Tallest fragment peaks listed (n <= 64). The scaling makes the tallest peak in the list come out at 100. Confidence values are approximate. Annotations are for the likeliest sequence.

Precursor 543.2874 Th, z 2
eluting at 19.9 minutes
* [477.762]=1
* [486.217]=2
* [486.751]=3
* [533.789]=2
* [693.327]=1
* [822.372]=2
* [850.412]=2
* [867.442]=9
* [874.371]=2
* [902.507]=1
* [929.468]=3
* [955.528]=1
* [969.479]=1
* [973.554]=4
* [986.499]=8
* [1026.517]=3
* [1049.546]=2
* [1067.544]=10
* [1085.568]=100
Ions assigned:
850.412 → b7-NH3
867.442 → b7
929.468 → y8
1085.568 → prec
Top candidate: RPNERVDTV (90%)
Mods: none
Chemical formula: C44H76N16O16
Calculated mass: 1084.5625 Da
Mass error: -2.1 ppm
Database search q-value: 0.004
Order taken from the database: P2-D7, T8-V9

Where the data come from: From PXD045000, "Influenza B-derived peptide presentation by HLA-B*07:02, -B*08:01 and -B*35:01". Source species: Homo sapiens. Experimental condition: strain: C1R.B*07:02; material: B-lymphoblastoid cells; genotype: transfected with HLA-B*07:02; treatment: uninfected; extract: HLA class I peptides immunopurified with W6/32 antibody; fraction: pool 7. Digestion enzyme: none used. MS used: Q Exactive.